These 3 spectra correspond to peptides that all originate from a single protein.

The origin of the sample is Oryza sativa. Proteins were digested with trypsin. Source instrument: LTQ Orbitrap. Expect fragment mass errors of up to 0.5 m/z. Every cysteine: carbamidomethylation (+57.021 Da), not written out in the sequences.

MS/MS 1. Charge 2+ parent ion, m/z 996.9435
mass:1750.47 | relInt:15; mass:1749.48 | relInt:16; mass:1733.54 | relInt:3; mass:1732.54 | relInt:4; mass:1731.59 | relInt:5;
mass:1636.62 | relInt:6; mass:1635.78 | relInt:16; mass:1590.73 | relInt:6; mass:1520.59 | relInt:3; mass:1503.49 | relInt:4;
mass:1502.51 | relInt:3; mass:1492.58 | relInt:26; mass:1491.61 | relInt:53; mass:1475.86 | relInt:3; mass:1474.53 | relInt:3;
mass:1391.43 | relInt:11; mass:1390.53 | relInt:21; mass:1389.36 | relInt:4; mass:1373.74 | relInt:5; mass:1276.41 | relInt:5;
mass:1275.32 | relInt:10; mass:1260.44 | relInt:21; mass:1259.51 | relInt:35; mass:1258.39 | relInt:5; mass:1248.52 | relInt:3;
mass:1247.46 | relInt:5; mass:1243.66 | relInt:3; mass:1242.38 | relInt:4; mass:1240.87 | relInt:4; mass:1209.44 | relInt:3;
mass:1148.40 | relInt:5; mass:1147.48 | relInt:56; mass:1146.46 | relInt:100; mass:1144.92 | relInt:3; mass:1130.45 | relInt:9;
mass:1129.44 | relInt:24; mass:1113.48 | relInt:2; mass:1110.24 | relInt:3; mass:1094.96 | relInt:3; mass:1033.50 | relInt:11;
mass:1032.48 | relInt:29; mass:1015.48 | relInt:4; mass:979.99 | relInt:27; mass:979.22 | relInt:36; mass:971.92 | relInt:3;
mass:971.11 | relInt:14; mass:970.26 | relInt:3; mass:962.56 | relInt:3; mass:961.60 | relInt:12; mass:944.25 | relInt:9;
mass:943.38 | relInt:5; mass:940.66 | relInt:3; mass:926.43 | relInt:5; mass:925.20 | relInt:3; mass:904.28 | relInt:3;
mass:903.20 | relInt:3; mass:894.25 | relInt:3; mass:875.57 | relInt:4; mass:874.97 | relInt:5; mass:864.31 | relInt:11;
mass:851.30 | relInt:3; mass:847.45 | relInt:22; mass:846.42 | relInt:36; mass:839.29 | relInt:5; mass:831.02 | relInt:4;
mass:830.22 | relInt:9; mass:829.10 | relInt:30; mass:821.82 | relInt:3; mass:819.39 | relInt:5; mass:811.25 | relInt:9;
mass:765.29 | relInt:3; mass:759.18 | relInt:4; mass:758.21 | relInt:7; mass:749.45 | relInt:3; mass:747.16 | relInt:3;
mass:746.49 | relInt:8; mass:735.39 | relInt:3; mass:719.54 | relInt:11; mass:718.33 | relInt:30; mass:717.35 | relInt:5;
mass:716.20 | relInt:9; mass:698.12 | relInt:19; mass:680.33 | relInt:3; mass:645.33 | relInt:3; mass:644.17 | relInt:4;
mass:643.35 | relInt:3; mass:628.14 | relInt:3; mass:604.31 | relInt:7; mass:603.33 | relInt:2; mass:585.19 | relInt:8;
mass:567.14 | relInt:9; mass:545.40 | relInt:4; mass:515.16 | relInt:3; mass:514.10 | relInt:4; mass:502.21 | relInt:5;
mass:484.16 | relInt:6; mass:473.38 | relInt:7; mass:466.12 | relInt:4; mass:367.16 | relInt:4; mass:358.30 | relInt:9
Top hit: EDASVTMINWQNMDNPK (0.99)
Ion assignments: 358.30 = y3 | 473.38 = y4 | 484.16 = b5-H2O | 502.21 = b5 | 585.19 = b6-H2O | 603.33 = b6 | 604.31 = y5 | 716.20 = b7-H2O | 717.35 = b7-H2O M+1 | 718.33 = y6 | 746.49 = y12++ | 819.39 = a8 | 846.42 = y7 | 874.97 = y15++ | 943.38 = b9-H2O | 944.25 = b9-NH3 | 961.60 = b9 | 962.56 = b9 M+1 | 1015.48 = y8-NH3 | 1032.48 = y8 | 1033.50 = y8 M+1 | 1129.44 = b10-H2O or y9-NH3 | 1146.46 = y9 | 1259.51 = y10 | 1260.44 = y10 M+1 | 1275.32 = b11 | 1276.41 = b11 M+1 | 1390.53 = y11 | 1391.43 = y11 M+1 | 1491.61 = y12 | 1492.58 = y12 M+1 | 1502.51 = b13-H2O | 1520.59 = b13 | 1590.73 = y13 | 1635.78 = b14 | 1636.62 = b14 M+1 | 1749.48 = b15 | 1750.47 = b15 M+1

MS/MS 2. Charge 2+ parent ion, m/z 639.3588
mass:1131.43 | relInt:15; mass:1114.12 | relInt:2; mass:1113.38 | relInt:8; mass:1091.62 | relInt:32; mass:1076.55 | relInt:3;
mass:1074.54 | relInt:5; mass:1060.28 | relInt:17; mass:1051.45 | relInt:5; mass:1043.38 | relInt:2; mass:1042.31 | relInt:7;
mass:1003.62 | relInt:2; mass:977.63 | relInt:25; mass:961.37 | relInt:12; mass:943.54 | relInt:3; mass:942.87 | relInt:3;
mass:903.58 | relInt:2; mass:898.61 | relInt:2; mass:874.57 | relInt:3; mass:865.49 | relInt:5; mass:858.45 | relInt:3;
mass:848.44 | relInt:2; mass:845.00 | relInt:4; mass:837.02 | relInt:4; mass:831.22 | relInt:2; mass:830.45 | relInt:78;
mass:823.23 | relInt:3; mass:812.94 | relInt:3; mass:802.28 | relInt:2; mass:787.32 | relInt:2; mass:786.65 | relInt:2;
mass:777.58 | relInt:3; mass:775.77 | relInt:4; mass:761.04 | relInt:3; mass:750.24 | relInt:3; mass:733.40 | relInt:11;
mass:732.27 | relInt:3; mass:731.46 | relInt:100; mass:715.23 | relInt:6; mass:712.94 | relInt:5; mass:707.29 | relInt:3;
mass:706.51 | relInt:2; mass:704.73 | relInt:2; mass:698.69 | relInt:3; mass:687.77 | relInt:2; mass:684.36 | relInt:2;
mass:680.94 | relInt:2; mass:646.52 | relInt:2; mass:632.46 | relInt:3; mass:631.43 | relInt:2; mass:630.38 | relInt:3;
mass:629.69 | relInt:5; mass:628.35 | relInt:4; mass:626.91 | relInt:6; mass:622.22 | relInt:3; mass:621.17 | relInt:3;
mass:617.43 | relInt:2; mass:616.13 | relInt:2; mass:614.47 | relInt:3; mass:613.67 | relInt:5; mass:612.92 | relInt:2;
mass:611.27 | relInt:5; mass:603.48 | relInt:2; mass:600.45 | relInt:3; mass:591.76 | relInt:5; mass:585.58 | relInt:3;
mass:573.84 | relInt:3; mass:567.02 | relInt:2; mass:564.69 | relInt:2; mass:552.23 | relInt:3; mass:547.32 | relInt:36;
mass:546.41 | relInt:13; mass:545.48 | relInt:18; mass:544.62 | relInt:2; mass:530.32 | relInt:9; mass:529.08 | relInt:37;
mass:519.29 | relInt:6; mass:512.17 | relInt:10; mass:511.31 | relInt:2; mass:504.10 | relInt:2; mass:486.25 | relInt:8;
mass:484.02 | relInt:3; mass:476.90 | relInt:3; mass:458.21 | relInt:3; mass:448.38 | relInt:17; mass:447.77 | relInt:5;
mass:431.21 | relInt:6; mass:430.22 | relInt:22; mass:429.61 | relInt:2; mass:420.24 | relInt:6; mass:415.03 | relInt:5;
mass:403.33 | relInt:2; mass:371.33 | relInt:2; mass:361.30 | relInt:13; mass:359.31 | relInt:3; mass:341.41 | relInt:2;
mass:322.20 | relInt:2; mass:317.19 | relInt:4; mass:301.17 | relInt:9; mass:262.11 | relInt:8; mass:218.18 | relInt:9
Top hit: SVNFVVSDLVAK (0.99)
Ion assignments: 218.18 = y2 | 301.17 = b3 | 317.19 = y3 | 420.24 = a4 | 430.22 = y4 or b4-H2O | 448.38 = b4 | 519.29 = a5 | 545.48 = y5 | 547.32 = b5 | 628.35 = b6-H2O | 632.46 = y6 | 731.46 = y7 | 732.27 = y7 M+1 | 733.40 = b7 | 830.45 = y8 | 848.44 = b8 | 943.54 = b9-H2O | 961.37 = b9 | 977.63 = y9 | 1091.62 = y10 | 1131.43 = b11

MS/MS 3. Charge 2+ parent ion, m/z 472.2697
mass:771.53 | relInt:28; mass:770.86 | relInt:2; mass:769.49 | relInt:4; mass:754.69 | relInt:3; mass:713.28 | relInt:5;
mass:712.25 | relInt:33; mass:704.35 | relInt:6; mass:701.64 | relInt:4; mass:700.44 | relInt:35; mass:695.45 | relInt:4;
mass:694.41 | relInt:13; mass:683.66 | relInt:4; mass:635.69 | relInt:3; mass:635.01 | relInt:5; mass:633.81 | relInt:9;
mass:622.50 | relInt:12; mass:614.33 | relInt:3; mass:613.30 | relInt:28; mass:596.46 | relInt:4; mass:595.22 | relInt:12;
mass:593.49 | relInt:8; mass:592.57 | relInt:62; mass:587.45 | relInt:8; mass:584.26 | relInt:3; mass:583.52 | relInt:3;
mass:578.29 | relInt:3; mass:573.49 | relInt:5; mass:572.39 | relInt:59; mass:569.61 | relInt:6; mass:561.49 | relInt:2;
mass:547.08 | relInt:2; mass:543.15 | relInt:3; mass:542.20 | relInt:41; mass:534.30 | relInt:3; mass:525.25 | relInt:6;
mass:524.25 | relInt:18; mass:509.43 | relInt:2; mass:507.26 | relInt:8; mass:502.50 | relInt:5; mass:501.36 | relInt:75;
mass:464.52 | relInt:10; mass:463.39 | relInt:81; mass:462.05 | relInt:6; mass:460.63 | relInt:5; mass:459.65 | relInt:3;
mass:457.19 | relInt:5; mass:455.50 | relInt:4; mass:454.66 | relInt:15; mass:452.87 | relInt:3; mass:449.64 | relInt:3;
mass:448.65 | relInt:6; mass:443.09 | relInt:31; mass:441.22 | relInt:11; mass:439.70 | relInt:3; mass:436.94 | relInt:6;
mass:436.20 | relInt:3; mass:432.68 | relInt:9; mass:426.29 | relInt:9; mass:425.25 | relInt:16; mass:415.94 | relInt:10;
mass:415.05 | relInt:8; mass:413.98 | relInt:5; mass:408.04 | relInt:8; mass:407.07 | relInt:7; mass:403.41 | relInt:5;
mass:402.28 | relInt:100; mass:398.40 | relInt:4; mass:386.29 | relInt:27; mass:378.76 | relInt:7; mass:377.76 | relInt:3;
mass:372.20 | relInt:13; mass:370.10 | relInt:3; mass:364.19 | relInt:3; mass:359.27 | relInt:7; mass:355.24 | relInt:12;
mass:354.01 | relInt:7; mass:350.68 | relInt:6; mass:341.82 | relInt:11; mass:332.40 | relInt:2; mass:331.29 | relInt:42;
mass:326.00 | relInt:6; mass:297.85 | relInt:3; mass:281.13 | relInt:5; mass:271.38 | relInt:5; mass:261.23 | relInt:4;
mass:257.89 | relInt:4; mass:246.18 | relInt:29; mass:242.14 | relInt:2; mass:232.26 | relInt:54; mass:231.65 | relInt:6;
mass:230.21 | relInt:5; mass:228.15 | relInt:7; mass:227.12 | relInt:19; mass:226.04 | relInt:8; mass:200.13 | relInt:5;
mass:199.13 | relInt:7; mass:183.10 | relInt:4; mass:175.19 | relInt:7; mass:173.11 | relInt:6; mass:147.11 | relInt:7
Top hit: ATAQAVAVGR (0.99)
Ion assignments: 173.11 = b2 | 175.19 = y1 | 232.26 = y2 | 331.29 = y3 | 355.24 = b4-NH3 | 372.20 = b4 | 386.29 = y8++ | 402.28 = y4 | 403.41 = y4 M+1 | 425.25 = b5-H2O | 443.09 = b5 | 463.39 = prec-H2O++ | 501.36 = y5 | 502.50 = y5 M+1 | 524.25 = b6-H2O | 542.20 = b6 | 543.15 = b6 M+1 | 572.39 = y6 | 573.49 = y6 M+1 | 595.22 = b7-H2O | 613.30 = b7 | 614.33 = b7 M+1 | 694.41 = b8-H2O | 700.44 = y7 | 701.64 = y7 M+1 | 712.25 = b8 | 713.28 = b8 M+1 | 769.49 = b9 | 771.53 = y8

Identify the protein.
33-kDa secretory protein (Os08g0136700, Q6YYB1).

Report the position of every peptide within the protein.
SVNFVVSDLVAK (55-66), EDASVTMINWQNMDNPK (145-161), ATAQAVAVGR (174-183).

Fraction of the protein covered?
Of 274 residues, they cover 39 (14%).